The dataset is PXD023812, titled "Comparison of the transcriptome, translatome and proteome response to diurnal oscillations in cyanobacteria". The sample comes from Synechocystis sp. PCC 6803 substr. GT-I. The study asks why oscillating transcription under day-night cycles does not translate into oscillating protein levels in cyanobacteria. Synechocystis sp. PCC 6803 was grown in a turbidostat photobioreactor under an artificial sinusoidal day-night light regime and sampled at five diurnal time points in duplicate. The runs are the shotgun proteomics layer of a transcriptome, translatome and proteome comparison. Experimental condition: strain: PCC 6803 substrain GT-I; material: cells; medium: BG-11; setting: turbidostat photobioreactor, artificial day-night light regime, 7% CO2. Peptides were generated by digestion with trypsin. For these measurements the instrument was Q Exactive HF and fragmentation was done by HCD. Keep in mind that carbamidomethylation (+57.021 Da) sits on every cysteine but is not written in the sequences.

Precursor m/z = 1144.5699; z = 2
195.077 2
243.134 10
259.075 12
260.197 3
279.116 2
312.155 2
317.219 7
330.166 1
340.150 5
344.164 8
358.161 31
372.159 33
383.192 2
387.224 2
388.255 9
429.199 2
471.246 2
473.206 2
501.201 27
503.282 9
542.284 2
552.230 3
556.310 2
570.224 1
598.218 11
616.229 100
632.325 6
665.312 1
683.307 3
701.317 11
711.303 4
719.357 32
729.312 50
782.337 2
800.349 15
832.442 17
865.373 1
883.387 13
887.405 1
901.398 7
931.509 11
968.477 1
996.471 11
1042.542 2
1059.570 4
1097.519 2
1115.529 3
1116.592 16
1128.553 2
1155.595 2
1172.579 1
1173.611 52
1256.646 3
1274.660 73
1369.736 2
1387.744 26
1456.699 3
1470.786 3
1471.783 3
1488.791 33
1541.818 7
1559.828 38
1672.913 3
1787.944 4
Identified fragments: 260.197 (y2 +LK), 317.219 (y3 +G), 388.255 (y4 +A), 503.282 (y5 +D), 632.325 (y6 +E), 719.357 (y7 +S), 832.442 (y8 +I), 931.509 (y9 +V), 1059.570 (y10 +Q), 1116.592 (y11 +G), 1173.611 (y12 +G), 1274.660 (y13 +T), 1387.744 (y14 +L), 1488.791 (y15 +T), 1559.828 (y16 +A), 1672.913 (y17 +I), 1787.944 (y18 +D), 259.075 (b2 +[-17.0265]-QM[+15.9949]), 372.159 (b3 +L), 501.201 (b4 +E), 616.229 (b5 +D), 729.312 (b6 +I), 800.349 (b7 +A), 901.398 (b8 +T), 1115.529 (b10 +LT), 1456.699 (b14), 1042.542 (y10-NH3), 1155.595 (y12-H2O), 1256.646 (y13-H2O), 1369.736 (y14-H2O), 1470.786 (y15-H2O), 1541.818 (y16-H2O), 195.077 (b2-CH4SO), 552.230 (b5-CH4SO), 598.218 (b5-H2O), 665.312 (b6-CH4SO), 711.303 (b6-H2O), 782.337 (b7-H2O), 883.387 (b8-H2O), 996.471 (b9-H2O), 1097.519 (b10-H2O), 344.164 (a3), 473.206 (a4), 701.317 (a6), 243.134 (int LE), 312.155 (int ISE-H2O), 330.166 (int ISE), 340.150 (int LED-H2O), 358.161 (int LED), 387.224 (int ATLT), 429.199 (int EDIA), 471.246 (int LEDI), 1471.783 (y15-H2O 13C)
Sequence: [-17.0265]-QM[+15.9949]LEDIATLTGGQVISEDAGLK
Estimated confidence: 0.99
Close rivals: none close
Modified residues: cyclisation to pyroglutamate on the N-terminus and oxidation on M2 | Elemental formula: C97H162N24O37S | Monoisotopic mass: 2287.1253 Da | Explained intensity: 97% | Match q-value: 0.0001 | Species: Synechocystis sp. | Measured neutral mass: 2287.125 Da | Residues whose order the peaks leave open: Q1-M2, L21-K22